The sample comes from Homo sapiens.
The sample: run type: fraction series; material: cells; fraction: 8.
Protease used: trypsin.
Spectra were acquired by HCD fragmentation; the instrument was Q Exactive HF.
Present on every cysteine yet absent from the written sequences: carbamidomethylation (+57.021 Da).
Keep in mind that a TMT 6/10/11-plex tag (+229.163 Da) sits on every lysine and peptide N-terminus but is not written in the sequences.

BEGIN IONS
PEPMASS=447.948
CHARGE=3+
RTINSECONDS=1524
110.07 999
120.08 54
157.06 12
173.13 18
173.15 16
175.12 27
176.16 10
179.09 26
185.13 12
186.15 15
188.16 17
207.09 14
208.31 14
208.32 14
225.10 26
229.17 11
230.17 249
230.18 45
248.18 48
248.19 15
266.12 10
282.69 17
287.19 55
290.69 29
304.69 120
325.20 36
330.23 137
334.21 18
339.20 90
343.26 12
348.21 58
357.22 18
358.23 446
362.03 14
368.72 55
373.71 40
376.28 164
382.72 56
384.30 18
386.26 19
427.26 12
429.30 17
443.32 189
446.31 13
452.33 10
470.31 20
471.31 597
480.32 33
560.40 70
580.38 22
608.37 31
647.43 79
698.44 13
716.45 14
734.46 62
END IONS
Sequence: GAIHSSIAK
Chance of being right: 99%
Competing matches: none
Formula: C54[13C]8H106N14[15N]2O16
Calculated monoisotopic mass: 1340.8182 Da
Cleavages seen: 7 of 8
From protein: ATP synthase F(1) complex subunit gamma, mitochondrial (ATP5F1C, P36542)
Residues: 104-112
Protein's organism: Homo sapiens
Measured neutral mass: 1340.822 Da
Residues whose order the peaks leave open: I7-A8
Fragment annotation: 110.07 Imm-H; 471.31 b3+; 358.23 b2+; 230.17 intact tag; 443.32 a3+; 376.28 y1+; 330.23 a2+; 304.69 b4++; 339.20 b5-H2O++; 647.43 y4+; 560.40 y3+; 734.46 y5+; 348.21 b5++; 382.72 b6-H2O++; 287.19 b1+; 608.37 b4+; 225.10 int(HS); 580.38 a4+; 429.30 y2-H2O+; 716.45 y5-H2O+; 207.09 int(HS-H2O); 185.13 int(AI); 427.26 y6-H2O++